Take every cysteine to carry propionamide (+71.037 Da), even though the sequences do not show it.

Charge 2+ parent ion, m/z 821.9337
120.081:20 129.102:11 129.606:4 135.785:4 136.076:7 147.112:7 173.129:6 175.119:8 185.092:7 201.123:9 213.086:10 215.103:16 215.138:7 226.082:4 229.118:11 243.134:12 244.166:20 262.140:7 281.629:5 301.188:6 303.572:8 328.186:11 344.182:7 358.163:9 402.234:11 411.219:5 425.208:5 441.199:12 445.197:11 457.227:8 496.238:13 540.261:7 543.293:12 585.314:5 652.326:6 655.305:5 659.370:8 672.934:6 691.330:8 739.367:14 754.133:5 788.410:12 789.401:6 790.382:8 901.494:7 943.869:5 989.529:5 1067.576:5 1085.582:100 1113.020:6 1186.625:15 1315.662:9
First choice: VDIETPSLEGTVTGPK
Estimated confidence: confident
Not ruled out: -
Modifications: none; Molecular formula: C71H119N17O27; Monoisotopic mass: 1641.8461 Da; Bond coverage: 11 of 15; From protein: AHNAK nucleoprotein (AHNAK, A0A3Q1NE82); Species: Bos taurus
Peak labels:
1085.582  y11
244.166  y2
215.103  b2
1186.625  y12
788.410  y8
243.134  int(IE)
543.293  y11^2
229.118  int(DI)
129.102  y1-H2O
328.186  b3
402.234  y4
1315.662  y13
201.123  int(SL)
358.163  int(DIE)
659.370  y7
457.227  b4
215.138  int(IE-CO)
344.182  int(IET)
147.112  y1
185.092  int(PS)
540.261  b5-H2O
901.494  y9
301.188  y3
173.129  int(SL-CO)
1067.576  y11-H2O

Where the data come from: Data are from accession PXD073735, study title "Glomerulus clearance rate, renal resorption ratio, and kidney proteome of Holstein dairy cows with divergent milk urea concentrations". The sample derives from Bos taurus. Sample details: strain: German Holstein; material: kidney cortex and medulla; medium: total mixed ration, 15% crude protein. Cleavage enzyme: trypsin. Instrument of acquisition: Q Exactive HF.